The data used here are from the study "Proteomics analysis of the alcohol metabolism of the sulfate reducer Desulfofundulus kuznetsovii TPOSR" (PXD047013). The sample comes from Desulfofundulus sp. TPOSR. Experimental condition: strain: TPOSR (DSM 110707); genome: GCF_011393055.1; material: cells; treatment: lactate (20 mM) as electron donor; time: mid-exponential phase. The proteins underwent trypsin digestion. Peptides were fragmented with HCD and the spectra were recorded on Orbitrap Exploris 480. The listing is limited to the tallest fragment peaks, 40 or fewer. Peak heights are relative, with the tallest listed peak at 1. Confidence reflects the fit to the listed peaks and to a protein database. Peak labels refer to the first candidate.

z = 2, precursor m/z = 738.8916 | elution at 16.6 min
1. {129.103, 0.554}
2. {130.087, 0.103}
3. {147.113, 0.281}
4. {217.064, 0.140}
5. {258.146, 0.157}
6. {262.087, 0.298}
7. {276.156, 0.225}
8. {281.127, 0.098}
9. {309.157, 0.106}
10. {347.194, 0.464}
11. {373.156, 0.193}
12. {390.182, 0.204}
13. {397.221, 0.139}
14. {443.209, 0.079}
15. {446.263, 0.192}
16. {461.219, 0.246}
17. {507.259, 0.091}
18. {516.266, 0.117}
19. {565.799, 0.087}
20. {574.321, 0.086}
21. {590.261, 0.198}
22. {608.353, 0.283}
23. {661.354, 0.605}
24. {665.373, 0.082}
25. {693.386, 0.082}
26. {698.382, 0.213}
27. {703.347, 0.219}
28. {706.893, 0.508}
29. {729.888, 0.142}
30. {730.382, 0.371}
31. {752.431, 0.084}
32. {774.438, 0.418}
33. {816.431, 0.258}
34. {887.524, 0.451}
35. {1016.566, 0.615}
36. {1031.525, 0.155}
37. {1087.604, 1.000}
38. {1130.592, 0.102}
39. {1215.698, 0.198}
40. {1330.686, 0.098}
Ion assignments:
y1-H2O: 129.10
y1-NH3: 130.09
y1: 147.11
y2-H2O: 258.15
b2: 262.09
y2: 276.16
y3: 347.19
b3-NH3: 373.16
b3: 390.18
b4-CH4SO: 397.22
b4-H2O: 443.21
y4: 446.26
b4: 461.22
b9-H2O 2+: 507.26
b9 2+: 516.27
b10 2+: 565.80
y5: 574.32
b5: 590.26
y11 2+: 608.35
y6: 661.35
y12 2+: 665.37
b6: 703.35
parent-CH4SO 2+: 706.89
parent-H2O 2+: 729.89
parent-NH3 2+: 730.38
b7-CH4SO: 752.43
y7: 774.44
b7: 816.43
y8: 887.52
y9: 1016.57
b9: 1031.53
y10: 1087.60
b10: 1130.59
y11: 1215.70
Interpretation: M[Oxidation]NKAELISQVAEK, near certain, 99%
Elemental formula: C62H109N17O22S | Calculated monoisotopic mass: 1475.7654 Da | Bond coverage: 12 of 12 | From protein: DNA-binding protein HU-beta (SAMN02745219_01013, A0A1M6DV52) | Precursor neutral mass: 1475.769 Da